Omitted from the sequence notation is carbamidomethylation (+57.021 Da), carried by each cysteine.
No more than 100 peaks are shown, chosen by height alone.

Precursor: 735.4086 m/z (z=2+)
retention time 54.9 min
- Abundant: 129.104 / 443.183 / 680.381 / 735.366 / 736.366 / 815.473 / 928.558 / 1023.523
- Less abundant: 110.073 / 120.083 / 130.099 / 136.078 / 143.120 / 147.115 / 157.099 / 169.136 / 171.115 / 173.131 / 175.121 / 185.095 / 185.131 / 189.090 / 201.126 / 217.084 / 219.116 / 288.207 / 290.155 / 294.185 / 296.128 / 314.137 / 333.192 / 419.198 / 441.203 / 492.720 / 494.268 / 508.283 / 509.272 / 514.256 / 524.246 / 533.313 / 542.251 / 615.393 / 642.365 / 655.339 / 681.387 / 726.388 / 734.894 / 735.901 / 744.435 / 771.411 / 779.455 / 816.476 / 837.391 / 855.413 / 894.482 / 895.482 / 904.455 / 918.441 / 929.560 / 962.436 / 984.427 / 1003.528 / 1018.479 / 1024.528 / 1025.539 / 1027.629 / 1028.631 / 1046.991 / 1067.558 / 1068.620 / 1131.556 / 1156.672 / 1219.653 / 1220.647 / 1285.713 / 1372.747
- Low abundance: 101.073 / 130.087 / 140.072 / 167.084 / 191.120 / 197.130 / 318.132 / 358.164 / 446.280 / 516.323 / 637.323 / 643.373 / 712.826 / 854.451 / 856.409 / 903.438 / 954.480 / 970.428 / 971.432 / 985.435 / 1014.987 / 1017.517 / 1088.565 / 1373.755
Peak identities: a(2) (157.099), b(2)-H2O (167.084), y(1) (175.121), b(2) (185.095), y(2) (288.207), b(3)-H2O (296.128), b(3) (314.137), int(EEV) (358.164), b(4) (443.183), a(5) (514.256), y(4) (516.323), b(5)-H2O (524.246), b(5) (542.251), y(5) (615.393), b(6)-H2O (637.323), b(6) (655.339), y(6) (744.435), y(7) (815.473), y(7) 13C (816.476), b(8) (855.413), b(8) 13C (856.409), y(8) (928.558), y(8) 13C (929.560), y(9) (1027.629), y(9) 13C (1028.631), y(10) (1156.672), y(11) (1285.713), y(12) (1372.747), y(12) 13C (1373.755)
Candidate peptides:
1) PSEEVLAEVEVLR [99%]
Modifications: none; Chemical formula: C64H108N16O23; Monoisotopic mass: 1468.7773 Da; Backbone bonds with an ion: 11 of 12; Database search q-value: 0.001; Species: Carnobacterium maltaromaticum; Cleavage: one end was not made by the enzyme; Residues the ladder does not order: E10-V11

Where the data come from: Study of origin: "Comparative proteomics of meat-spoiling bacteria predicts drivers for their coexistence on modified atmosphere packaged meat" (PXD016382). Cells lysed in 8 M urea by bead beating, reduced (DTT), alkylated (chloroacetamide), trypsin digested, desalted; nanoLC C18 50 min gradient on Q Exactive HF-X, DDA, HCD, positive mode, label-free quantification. Conditions of this sample: material: bacterial cells; medium: meat simulation medium; time: exponential growth phase. Digestion: trypsin. Spectra from Q Exactive HF-X, fragmentation method HCD.